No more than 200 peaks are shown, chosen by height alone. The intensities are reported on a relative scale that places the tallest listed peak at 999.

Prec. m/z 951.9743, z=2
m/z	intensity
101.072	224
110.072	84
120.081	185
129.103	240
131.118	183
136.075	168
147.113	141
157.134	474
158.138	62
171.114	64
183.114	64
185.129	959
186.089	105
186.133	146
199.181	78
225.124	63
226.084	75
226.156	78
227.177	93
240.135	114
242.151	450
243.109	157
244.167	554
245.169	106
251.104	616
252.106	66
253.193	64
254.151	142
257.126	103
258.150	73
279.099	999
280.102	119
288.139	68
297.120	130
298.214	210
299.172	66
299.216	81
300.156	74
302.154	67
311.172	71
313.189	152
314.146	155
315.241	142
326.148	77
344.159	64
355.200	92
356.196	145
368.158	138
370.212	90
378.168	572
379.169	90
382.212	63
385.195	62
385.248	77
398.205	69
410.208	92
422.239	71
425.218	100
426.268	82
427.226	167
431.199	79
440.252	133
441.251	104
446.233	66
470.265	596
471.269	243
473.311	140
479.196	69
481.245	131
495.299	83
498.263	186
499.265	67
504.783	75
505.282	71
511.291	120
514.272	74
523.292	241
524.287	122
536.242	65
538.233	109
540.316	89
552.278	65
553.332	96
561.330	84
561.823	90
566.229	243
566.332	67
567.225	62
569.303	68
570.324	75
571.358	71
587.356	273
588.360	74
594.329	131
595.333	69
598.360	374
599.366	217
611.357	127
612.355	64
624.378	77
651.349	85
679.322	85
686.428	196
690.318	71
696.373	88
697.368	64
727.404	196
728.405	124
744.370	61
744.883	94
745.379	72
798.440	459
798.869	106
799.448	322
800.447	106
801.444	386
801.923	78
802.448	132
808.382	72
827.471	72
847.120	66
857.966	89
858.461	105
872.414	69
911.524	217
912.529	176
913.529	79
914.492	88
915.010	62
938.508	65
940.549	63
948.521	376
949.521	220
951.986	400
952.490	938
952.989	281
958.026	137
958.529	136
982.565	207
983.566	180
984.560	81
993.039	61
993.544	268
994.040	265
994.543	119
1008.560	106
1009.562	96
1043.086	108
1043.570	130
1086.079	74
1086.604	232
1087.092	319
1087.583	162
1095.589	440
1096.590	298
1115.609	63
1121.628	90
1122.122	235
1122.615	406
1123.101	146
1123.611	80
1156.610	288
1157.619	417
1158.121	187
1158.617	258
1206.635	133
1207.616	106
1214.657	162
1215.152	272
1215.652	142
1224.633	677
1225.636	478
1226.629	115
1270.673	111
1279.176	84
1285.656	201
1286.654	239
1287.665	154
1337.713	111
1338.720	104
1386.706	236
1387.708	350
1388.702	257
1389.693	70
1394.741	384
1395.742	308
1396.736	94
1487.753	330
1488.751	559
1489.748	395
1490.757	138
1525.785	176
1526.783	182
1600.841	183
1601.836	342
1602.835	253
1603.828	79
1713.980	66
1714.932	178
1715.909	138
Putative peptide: DYVMGIEFFDVNGGLVK (99%)
Mods: none; Formula: C88H131N19O26S; Theoretical neutral mass: 1901.9233 Da; Precursor error: +5.6 ppm; Explained intensity: 26%; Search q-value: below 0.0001; From protein: Glycolate oxidase, subunit GlcD (glcD, Q726S9); Species: Nitratidesulfovibrio vulgaris; Measured neutral mass: 1901.934 Da; Stretches of unproven order: D1-Y2, G13-V16
Peak identities:
ion	m/z
Imm-F	120.081
y(1)-H2O	129.103
Imm-Y	136.075
y(1)	147.113
a(2)	251.104
a(2) M+1	252.106
b(2)	279.099
b(2) M+1	280.102
internal-VMG	288.139
internal-GIE	300.156
internal-MGI	302.154
b(3)	378.168
b(3) M+1	379.169
internal-MGIE	431.199
y(5)	473.311
a(5)	538.233
b(5)	566.229
y(6)-NH3	570.324
y(6)	587.356
y(6) M+1	588.360
b(6)	679.322
y(7)	686.428
y(8)	801.444
y(8) M+1	802.448
y(9)	948.521
y(9) M+1	949.521
y(10)	1095.589
y(10) M+1	1096.590
y(11)-H2O	1206.635
y(11)-NH3	1207.616
y(11)	1224.633
y(11) M+1	1225.636
y(12)	1337.713
y(12) M+1	1338.720
y(13)	1394.741
y(13) M+1	1395.742
y(13) M+2	1396.736
y(14)	1525.785
y(14) M+1	1526.783

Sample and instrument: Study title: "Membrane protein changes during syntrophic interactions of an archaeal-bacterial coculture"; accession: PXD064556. Species in the dataset: Nitratidesulfovibrio vulgaris str. Hildenborough and Methanococcus maripaludis S2. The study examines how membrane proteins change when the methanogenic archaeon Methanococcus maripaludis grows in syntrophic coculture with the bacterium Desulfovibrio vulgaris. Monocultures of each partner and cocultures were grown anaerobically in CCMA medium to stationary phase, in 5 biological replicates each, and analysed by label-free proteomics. Conditions of this sample: material: whole cells; medium: CCMA medium, anaerobic, 37 °C; time: stationary phase. Digestion protease: trypsin. MS instrument: Orbitrap Exploris 480 | fragmentation: HCD.